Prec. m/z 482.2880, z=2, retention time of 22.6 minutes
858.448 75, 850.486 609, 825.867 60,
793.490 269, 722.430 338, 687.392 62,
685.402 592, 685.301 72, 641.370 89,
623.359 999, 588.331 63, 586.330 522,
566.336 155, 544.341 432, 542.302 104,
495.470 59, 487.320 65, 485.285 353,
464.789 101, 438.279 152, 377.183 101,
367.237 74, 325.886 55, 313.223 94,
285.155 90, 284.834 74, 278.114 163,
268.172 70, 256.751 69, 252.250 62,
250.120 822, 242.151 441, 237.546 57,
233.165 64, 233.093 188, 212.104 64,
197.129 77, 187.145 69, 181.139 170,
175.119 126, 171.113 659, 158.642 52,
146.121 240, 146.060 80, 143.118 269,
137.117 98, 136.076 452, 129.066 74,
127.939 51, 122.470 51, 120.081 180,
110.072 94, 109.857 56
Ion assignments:
- y1 +R[+6.0201], 181.139
- y2 +S, 268.172
- y3 +V, 367.237
- y4 +A, 438.279
- y5 +Q, 566.336
- y6 +G, 623.359
- y7 +V, 722.430
- y9 +GA, 850.486
- b2 +IG, 171.113
- b3 +A, 242.151
- a2, 143.118
- internal VGQ, 285.155
Best candidate: IGAVGQAVSR[+6.0201], probability 99%
Modifications: a heavy SILAC label on R10 | Calculated mass: 962.5605 Da | Matched intensity: 38% | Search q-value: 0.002 | Species: Homo sapiens | Measured neutral mass: 962.561 Da | Order not shown by the fragments: none

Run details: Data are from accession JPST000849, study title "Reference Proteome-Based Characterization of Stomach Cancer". Sample: Homo sapiens. Recorded for this sample: strain: MKN-74; material: cells; health: stomach cancer; fraction: fraction 7. The sample was digested using trypsin. Instrument and fragmentation method: Q Exactive, HCD.